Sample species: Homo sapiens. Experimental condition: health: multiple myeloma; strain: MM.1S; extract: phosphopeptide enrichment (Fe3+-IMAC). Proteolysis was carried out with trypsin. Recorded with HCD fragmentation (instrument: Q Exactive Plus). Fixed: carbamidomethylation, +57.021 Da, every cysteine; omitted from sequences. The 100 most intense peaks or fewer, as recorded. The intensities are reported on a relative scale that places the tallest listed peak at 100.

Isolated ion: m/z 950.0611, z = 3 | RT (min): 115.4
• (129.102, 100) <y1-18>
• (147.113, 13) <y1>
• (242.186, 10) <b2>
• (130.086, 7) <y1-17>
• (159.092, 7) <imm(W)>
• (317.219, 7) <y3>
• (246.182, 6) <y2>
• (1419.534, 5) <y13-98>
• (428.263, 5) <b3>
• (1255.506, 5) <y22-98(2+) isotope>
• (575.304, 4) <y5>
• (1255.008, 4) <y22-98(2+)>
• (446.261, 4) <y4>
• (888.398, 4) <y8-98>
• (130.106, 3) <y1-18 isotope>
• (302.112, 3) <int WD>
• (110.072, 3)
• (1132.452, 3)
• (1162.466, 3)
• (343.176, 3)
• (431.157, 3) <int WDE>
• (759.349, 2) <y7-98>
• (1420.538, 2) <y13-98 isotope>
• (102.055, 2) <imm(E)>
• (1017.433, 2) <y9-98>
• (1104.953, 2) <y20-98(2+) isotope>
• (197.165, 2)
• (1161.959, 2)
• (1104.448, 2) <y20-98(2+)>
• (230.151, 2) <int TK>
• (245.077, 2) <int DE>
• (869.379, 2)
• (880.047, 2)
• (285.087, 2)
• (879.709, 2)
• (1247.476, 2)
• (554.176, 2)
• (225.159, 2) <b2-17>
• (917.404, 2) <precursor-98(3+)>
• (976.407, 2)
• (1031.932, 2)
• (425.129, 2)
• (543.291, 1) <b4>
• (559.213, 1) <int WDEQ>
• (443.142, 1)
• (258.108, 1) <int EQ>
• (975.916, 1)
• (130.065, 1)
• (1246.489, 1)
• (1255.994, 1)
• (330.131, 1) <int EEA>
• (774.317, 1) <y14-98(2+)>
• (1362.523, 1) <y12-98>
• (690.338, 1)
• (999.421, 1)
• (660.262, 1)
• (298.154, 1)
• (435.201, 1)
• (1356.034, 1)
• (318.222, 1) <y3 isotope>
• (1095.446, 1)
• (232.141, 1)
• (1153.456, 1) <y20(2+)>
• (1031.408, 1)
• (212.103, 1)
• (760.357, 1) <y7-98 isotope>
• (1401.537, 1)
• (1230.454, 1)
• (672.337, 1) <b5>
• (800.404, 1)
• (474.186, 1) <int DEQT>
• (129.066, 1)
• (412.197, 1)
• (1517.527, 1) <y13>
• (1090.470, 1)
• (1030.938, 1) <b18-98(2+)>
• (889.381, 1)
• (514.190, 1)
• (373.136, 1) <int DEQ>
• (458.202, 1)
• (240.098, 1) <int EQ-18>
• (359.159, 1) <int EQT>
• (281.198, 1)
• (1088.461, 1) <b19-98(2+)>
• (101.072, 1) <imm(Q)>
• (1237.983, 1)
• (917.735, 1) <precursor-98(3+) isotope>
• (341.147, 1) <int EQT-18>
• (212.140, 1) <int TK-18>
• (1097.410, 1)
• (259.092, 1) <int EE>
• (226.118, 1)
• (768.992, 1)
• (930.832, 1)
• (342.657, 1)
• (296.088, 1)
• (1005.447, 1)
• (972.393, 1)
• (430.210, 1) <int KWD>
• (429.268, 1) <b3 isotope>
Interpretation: IKWDEQTSNTKGDDDEES[+79.9663]DEEAVK 0.99
Chemical formula: C113H175N30O54P
Theoretical neutral mass: 2847.1608 Da
Precursor error: +0.3 ppm
Share of listed intensity explained: 79%
Bond coverage: 10 of 23
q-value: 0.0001
Taxon: Homo sapiens